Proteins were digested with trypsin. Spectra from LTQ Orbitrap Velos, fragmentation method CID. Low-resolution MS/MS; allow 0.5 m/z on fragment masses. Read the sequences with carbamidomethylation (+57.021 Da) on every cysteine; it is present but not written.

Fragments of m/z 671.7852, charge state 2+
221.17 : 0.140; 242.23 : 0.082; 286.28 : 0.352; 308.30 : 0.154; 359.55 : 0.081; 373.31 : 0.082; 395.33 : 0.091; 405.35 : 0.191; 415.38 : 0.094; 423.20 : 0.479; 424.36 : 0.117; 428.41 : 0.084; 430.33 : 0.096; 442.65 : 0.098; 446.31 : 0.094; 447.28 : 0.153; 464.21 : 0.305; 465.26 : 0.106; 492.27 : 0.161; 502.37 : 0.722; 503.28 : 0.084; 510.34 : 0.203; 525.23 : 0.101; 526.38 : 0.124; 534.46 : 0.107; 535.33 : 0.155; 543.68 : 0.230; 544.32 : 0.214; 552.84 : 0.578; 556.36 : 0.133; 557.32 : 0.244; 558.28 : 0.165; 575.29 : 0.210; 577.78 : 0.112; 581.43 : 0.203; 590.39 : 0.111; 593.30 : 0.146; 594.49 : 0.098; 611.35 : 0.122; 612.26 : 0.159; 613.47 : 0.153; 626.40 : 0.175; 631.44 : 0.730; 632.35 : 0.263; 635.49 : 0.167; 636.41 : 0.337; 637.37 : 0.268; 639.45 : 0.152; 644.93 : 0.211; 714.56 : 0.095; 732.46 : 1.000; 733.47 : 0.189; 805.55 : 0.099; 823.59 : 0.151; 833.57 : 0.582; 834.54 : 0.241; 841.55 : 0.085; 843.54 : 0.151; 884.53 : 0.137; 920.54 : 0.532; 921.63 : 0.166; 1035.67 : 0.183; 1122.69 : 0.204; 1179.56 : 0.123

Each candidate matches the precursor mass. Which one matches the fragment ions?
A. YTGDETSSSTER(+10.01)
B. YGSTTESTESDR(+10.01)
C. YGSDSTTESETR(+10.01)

C, peptide YGSDSTTESETR(+10.01).

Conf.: firm
Peak assignments:
y6 732.46
y5 631.44
y4 502.37
y7 833.57
y10-H2O^2 552.84
y8 920.54
b4 423.20
y2 286.28
y5 M+1 632.35
y7 M+1 834.54
y10 1122.69
b5 510.34
b4-H2O 405.35
y6 M+1 733.47
y9 1035.67
y8 M+1 921.63
b5-H2O 492.27
b3 308.30
b6-H2O 593.30
b2 221.17
y11 1179.56
b6 611.35
b4 M+1 424.36
y11^2 590.39
y3 415.38
a4 395.33
b8 841.55
y4 M+1 503.28